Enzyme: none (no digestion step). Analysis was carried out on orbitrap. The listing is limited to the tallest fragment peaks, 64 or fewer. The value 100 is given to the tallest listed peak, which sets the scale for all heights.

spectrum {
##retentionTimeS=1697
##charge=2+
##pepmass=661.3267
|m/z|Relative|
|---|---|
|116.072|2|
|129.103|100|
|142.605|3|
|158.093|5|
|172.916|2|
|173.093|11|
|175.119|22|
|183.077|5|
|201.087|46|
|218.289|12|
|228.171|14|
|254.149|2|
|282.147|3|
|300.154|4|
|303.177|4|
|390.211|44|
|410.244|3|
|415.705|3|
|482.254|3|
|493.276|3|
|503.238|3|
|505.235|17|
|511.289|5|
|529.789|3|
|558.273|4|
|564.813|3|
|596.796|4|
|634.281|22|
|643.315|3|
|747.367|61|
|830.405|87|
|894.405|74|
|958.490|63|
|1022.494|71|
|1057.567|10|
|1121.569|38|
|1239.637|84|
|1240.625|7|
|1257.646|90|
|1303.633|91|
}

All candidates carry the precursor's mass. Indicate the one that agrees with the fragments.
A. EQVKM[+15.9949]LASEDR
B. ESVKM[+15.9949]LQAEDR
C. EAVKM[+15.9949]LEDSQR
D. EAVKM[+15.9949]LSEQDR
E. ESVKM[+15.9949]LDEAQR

C.

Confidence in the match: firm
Peaks accounted for:
m/z 158.093: y1-NH3
m/z 173.093: a2
m/z 175.119: y1
m/z 183.077: b2-H2O
m/z 201.087: b2
m/z 228.171: int. VK
m/z 282.147: b3-H2O
m/z 300.154: b3
m/z 303.177: y2
m/z 390.211: y3
m/z 410.244: b4-H2O
m/z 503.238: y8-NH3++
m/z 505.235: y4
m/z 511.289: b5-CH4SO
m/z 596.796: y10++
m/z 634.281: y5
m/z 747.367: y6
m/z 830.405: y7-CH4SO
m/z 894.405: y7
m/z 958.490: y8-CH4SO
m/z 1022.494: y8
m/z 1057.567: y9-CH4SO
m/z 1121.569: y9